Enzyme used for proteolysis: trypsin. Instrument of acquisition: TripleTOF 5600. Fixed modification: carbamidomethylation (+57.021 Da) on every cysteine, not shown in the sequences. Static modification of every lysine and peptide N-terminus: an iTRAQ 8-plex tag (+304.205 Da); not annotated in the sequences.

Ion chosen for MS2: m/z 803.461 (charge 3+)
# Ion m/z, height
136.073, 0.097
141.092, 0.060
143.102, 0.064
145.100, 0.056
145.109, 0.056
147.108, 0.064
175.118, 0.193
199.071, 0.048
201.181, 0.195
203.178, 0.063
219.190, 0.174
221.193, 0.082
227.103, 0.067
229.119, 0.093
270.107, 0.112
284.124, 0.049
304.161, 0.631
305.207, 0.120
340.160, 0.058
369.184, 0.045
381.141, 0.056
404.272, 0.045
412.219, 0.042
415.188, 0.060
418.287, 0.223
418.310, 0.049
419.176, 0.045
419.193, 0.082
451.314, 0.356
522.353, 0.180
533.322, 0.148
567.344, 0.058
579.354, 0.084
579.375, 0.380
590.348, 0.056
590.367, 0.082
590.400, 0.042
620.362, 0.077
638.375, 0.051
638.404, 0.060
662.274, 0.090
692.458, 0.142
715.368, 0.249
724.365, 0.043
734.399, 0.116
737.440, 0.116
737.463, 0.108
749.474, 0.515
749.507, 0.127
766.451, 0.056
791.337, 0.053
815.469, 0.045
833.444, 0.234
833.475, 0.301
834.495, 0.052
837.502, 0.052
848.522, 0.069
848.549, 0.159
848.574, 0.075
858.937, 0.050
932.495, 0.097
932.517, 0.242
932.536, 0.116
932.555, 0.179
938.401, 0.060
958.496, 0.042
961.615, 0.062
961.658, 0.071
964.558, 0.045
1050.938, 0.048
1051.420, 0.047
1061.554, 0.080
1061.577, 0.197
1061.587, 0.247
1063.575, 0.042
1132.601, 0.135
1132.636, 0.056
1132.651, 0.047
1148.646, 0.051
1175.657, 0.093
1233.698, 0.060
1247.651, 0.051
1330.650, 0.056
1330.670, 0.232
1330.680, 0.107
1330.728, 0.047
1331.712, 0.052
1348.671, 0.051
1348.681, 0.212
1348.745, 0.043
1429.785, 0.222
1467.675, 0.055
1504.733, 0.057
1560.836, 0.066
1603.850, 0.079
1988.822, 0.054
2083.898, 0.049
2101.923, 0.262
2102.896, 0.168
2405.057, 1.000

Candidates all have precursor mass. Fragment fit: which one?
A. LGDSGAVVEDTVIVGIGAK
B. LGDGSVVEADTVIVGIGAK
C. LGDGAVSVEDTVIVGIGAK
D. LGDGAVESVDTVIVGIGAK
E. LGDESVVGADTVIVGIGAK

B fits best.

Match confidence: firm
Peak identities:
y1+	451.314
y2+	522.353
y3+	579.375
b3+	590.348
y4+	692.458
b5+	734.399
y5+	749.474
b6-H2O+	815.469
b6+	833.475
y6+	848.549
b7+	932.536
b8+	1061.577
b9+	1132.601
b10+	1247.651
b11-H2O+	1330.680
b11+	1348.681
b13+	1560.836